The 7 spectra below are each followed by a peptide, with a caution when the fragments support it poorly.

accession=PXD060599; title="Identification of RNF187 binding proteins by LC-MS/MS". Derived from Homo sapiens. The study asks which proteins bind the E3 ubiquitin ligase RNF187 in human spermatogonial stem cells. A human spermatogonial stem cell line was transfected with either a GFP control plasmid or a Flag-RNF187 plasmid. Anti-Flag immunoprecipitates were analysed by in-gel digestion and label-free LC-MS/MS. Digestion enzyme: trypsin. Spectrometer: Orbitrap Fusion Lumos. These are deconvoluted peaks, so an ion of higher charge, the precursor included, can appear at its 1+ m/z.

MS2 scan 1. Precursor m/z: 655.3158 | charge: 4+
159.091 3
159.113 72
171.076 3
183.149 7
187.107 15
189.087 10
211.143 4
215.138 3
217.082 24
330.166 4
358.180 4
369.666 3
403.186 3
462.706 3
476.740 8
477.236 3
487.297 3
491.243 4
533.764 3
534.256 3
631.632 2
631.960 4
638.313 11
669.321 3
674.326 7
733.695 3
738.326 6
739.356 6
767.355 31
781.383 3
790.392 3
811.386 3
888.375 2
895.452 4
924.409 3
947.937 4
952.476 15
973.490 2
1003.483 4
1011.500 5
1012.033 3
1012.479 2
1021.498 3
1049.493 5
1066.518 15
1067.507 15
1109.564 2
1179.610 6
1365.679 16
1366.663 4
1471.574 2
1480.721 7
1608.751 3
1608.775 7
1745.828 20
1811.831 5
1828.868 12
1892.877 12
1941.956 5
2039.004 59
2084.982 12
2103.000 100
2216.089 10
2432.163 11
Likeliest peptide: SVSELPIM[+15.9949]HQDWLNGKEFK[+27.9949]C[+57.0215]R
Conf.: probable
Modifications: oxidation on M8, formylation on K19 and carbamidomethylation on C20
Error: -2.9 ppm
Order not fixed by the main ion series: S1-V2, S3-E4, K19-R21
Identified fragments: 159.091 imm(W) | 159.113 a2 | 187.107 b2 | 189.087 internal-SE-CO | 217.082 internal-SE | 330.166 internal-SEL | 358.180 internal-PIM[+15.9949] | 403.186 b4 | 476.740 y7++ | 491.243 y3 | 533.764 y8++ | 631.632 y14+++ | 638.313 y4 | 669.321 y15+++ | 738.326 internal-PIM[+15.9949]HQD | 767.355 y5 | 811.386 y19+++ | 895.452 y6 | 952.476 y7 | 1003.483 y15++ | 1049.493 y8-NH3 | 1066.518 y8 | 1179.610 y9 | 1365.679 y10 | 1480.721 y11 | 1608.751 y12 | 1745.828 y13 | 1828.868 y14-CH4SO | 1892.877 y14 | 1941.956 y15-CH4SO | 2039.004 y16-CH4SO | 2084.982 y16-H2O | 2103.000 y16 | 2216.089 y17 | 2432.163 y19

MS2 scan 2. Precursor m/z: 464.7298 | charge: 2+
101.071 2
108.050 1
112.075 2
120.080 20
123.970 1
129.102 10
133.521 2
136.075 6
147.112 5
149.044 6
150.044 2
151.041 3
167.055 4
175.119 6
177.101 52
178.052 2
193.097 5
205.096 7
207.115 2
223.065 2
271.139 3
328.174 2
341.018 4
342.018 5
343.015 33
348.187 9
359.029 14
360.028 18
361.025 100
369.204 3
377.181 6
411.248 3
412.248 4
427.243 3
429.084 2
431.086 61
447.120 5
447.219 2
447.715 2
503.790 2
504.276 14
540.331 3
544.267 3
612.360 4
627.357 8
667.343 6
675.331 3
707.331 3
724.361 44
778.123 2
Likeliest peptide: GFGYK[+27.9949]NSK
Conf.: probable
Modifications: formylation on K5
Error: +0.0 ppm
Protein: Peptidyl-prolyl cis-trans isomerase B (PPIB, P23284)
Taxon: Homo sapiens
Order not fixed by the main ion series: G1-F2, N6-S7
Identified fragments: 120.080 imm(F) | 129.102 y1-H2O | 136.075 imm(Y) | 147.112 y1 | 177.101 a2 | 205.096 b2 | 348.187 y3 | 377.181 internal-GYK[+27.9949] | 504.276 y4 | 667.343 y5 | 707.331 y6-NH3 | 724.361 y6

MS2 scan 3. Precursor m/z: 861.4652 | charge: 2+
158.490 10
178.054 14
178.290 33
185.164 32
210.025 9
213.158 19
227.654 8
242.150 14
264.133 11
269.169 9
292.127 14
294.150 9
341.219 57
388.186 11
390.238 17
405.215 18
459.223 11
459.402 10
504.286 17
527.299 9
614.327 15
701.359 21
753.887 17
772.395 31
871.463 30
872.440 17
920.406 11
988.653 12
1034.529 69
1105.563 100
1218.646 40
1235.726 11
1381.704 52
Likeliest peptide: VIQYLAYVASSHK[+27.9949]SK
Conf.: favoured
Alternatives: VIQYLAYVASSHKS[+27.9949]K [outside chance]
Protein: Myosin-9 (MYH9, P35579)
Taxon: Homo sapiens
Identified fragments (top candidate): 185.164 a2 | 213.158 b2 | 242.150 internal-IQ | 341.219 b3 | 390.238 y3 | 405.215 internal-IQY | 504.286 b4 | 527.299 y4 | 614.327 y5 | 701.359 y6 | 772.395 y7 | 871.463 y8 | 1034.529 y9 | 1105.563 y10 | 1218.646 y11 | 1381.704 y12

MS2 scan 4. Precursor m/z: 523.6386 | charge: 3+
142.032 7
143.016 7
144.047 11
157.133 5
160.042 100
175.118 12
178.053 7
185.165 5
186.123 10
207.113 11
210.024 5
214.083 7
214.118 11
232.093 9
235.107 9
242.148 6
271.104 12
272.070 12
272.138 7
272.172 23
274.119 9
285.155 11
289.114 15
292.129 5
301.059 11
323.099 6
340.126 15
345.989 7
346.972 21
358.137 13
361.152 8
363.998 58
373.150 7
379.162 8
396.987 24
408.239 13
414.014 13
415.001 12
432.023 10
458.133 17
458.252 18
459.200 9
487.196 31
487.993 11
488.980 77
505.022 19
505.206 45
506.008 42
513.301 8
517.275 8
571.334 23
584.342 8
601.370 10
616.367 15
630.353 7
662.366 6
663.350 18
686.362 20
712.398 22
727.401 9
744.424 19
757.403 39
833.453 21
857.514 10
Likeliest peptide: KK[+27.9949]VEAQLQELQVK
Conf.: outside chance
Alternatives: K[+27.9949]KVEAQLQELQVK [outside chance]
Identified fragments (top candidate): 513.301 b4 | 584.342 b5 | 616.367 y5 | 662.366 b11++ | 712.398 b6 | 727.401 y6-NH3 | 744.424 y6 | 857.514 y7

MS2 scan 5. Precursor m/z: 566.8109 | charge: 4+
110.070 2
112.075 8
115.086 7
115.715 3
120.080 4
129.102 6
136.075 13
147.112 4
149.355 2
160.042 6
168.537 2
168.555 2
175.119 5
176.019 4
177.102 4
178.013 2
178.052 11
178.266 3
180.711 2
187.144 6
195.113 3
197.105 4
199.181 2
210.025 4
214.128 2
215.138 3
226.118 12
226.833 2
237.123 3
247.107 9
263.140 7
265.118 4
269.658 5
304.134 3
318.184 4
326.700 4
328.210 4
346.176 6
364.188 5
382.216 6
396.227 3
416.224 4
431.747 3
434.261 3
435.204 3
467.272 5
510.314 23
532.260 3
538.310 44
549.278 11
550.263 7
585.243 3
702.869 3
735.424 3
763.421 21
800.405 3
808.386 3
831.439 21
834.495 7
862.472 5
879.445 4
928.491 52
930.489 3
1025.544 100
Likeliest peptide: GRPK[+27.9949]APQVYTIPPPKEQMAK
Conf.: probable
Modifications: formylation on K4
Error: -0.1 ppm
Order not fixed by the main ion series: G1-R2, P3-K4, T10-P12, P14-A19
Identified fragments: 129.102 y1-H2O | 136.075 imm(Y) | 147.112 y1 | 187.144 internal-TI-CO | 195.113 internal-PP | 197.105 b2-NH3 | 214.128 b2 | 215.138 internal-TI | 226.118 internal-PQ | 237.123 internal-YT-CO | 247.107 internal-YT-H2O | 263.140 internal-VY | 265.118 internal-YT | 269.658 b5++ | 318.184 b6++ | 346.176 internal-VYT-H2O | 364.188 internal-VYT | 382.216 b7++ | 396.227 internal-APQV | 416.224 y7++ | 431.747 b8++ | 467.272 b4 | 510.314 a5 | 538.310 b5 | 735.424 a7 | 763.421 b7 | 831.439 y7 | 928.491 y8 | 1025.544 b9

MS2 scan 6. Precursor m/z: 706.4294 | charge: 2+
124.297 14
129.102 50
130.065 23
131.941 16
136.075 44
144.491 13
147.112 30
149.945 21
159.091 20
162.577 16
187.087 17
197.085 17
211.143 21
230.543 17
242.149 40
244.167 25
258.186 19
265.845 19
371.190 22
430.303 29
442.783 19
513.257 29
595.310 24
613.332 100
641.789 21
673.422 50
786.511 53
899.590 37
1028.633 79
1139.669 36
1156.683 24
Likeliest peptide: AALQELLSK[+27.9949]GLIK
Conf.: probable
Alternatives: AALQELLS[+27.9949]KGLIK [outside chance]
Modifications: formylation on K9
Error: -0.3 ppm
Protein: Small ribosomal subunit protein eS25 (RPS25, P62851)
Taxon: Homo sapiens
Order not fixed by the main ion series: A1-L3, S8-K9, G10-I12
Identified fragments (top candidate): 129.102 y1-H2O | 147.112 y1 | 371.190 internal-LQE | 430.303 y4 | 513.257 b5 | 673.422 y6 | 786.511 y7 | 899.590 y8 | 1028.633 y9 | 1139.669 y10-NH3 | 1156.683 y10

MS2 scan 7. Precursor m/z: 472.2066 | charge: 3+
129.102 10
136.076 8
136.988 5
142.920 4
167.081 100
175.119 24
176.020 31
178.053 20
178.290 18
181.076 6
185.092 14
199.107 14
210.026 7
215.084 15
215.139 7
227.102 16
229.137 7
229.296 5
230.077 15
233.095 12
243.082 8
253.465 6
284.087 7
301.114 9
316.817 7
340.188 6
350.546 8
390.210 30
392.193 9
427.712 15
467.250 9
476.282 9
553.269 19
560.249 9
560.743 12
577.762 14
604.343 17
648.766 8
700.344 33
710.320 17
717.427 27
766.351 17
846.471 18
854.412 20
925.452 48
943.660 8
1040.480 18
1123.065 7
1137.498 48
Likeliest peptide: EMNDAAT[-18.0106]FYTNR
Conf.: probable
Modifications: dehydration on T7
Error: -0.2 ppm
Protein: Adenylyl cyclase-associated protein 2 (CAP2, P40123)
Taxon: Homo sapiens
Order not fixed by the main ion series: E1-M2, T10-N11
Identified fragments: 136.076 imm(Y) | 175.119 y1 | 230.077 internal-ND | 233.095 a2 | 243.082 b2-H2O | 301.114 internal-NDA | 390.210 y3 | 392.193 y6++ | 427.712 y7++ | 553.269 y4 | 577.762 y10++ | 700.344 y5 | 766.351 y6-NH3 | 854.412 y7 | 925.452 y8 | 1040.480 y9 | 1137.498 y10-NH3